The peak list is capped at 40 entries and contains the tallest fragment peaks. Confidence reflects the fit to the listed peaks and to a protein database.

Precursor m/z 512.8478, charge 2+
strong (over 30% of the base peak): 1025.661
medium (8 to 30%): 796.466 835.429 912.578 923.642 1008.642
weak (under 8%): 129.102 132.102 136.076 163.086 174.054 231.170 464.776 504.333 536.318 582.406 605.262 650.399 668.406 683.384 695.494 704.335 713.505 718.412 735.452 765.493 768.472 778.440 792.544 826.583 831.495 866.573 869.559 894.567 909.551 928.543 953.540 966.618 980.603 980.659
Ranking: {"TPLLRALKL": 0.90}
PTMs: none; Theoretical neutral mass: 1023.6805 Da; Precursor mass error: +0.6 ppm; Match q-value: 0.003; Precursor neutral mass: 1023.681 Da
Annotation: 132.10 = y_1; 713.51 = y_6; 826.58 = y_7; 923.64 = y_8; 765.49 = b_7; 504.33 = p-NH3++

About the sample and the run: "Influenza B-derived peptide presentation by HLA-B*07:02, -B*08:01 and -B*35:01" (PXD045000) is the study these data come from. Sample species: Homo sapiens. Sample details: strain: C1R.B*07:02; material: B-lymphoblastoid cells; genotype: transfected with HLA-B*07:02; treatment: uninfected; extract: HLA class I peptides immunopurified with W6/32 antibody; fraction: pool 9. No enzymatic digestion preceded the measurement of these peptides. Spectra were acquired on Q Exactive.